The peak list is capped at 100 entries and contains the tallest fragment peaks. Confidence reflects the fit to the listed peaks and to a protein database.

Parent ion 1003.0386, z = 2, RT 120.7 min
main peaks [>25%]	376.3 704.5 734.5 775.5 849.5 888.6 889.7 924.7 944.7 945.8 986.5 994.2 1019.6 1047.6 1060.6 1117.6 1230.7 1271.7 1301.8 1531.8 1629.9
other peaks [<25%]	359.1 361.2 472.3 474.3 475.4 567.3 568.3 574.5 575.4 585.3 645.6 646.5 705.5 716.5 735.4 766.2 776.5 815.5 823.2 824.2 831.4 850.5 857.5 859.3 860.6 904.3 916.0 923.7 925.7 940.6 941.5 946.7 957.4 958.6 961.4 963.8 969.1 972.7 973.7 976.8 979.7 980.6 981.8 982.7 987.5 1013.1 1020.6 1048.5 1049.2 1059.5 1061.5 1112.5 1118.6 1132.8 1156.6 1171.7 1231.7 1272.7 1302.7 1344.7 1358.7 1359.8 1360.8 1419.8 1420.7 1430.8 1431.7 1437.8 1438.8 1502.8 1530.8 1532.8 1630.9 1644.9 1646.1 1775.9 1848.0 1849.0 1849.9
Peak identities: y1 +K(+229.16) = 376.3; y2 +V = 475.4; y3 +V = 574.5; y4 +C(+57.02) = 734.5; y5 +D = 849.5; y6 +H = 986.5; y7 +M = 1117.6; y8 +I = 1230.7; y9 +A = 1301.8; y10 +E = 1430.8; y11 +T = 1531.8; y12 +L = 1644.9; y12 2+ = 823.2; b1 +(+229.16)-M = 361.2; b2 +L = 474.3; b3 +T = 575.4; b4 +E = 704.5; b5 +A = 775.5; b6 +I = 888.6; b7 +M = 1019.6; b8 +H = 1156.6; b9 +D = 1271.7; b11 +C(+57.02)V = 1530.8; b12 +V = 1629.9; y5-H2O = 831.4; a6 = 860.6; a11 = 1502.8; precursor-H2O 2+ = 994.2; b4 isotope = 705.5; y4 isotope = 735.4; b5 isotope = 776.5; y5 isotope = 850.5; b6 isotope = 889.7; y6 isotope = 987.5; b7 isotope = 1020.6; y7 isotope = 1118.6; y8 isotope = 1231.7; b9 isotope = 1272.7; y9 isotope = 1302.7; y11 isotope = 1532.8; b12 isotope = 1630.9; y12 isotope = 1646.1
Match: (+229.16)-MLTEAIMHDC(+57.02)VVK(+229.16) 99%
PTMs: a TMT 6/10/11-plex tag on the N-terminus, carbamidomethylation on C10 and a TMT 6/10/11-plex tag on K13; Calculated mass: 2004.0612 Da; Error: +0.7 ppm; Intensity explained: 57%; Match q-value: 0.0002; Measured neutral mass: 2004.063 Da

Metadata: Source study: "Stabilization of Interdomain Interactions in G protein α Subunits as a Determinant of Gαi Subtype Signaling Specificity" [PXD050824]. Sampled organism(s): Homo sapiens. Enzyme used for proteolysis: trypsin. Instrument = Orbitrap Fusion; fragmentation = CID. Fragment masses are of low resolution, good to about 0.5 m/z.